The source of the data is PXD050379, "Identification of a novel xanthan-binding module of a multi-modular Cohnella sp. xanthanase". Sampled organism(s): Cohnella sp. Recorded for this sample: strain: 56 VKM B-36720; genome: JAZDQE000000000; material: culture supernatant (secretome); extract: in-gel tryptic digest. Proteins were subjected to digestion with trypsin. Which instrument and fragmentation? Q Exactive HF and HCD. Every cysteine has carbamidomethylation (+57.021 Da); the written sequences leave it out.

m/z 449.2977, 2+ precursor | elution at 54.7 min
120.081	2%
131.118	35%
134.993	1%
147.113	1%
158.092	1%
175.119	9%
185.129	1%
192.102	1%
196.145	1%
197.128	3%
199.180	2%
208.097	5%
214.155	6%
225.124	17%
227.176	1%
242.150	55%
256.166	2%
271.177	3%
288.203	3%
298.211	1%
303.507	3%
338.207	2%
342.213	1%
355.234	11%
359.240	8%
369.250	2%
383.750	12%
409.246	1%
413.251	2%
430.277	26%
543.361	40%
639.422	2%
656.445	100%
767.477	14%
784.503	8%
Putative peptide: LQLLAALR
Probability: 98%
Modifications: none | Formula: C41H76N12O10 | Precursor mass error: +0.1 ppm | Share of listed intensity explained: 83% | Measured neutral mass: 896.581 Da | Order taken from the database: none
Peak labels: y6 at 656.45 | b2 at 242.15 | y5 at 543.36 | y4 at 430.28 | b2-NH3 at 225.12 | y7-NH3 at 767.48 | b3 at 355.23 | y1 at 175.12 | y7 at 784.50 | y3 at 359.24 | a2 at 214.16 | y2 at 288.20 | y2-NH3 at 271.18 | b3-NH3 at 338.21 | internal-LLAA at 369.25 | internal-LL-CO at 199.18 | y4-NH3 at 413.25 | y6-NH3 at 639.42 | internal-LAA at 256.17 | internal-LL at 227.18 | y3-NH3 at 342.21 | internal-LLA at 298.21 | internal-LA at 185.13 | y1-NH3 at 158.09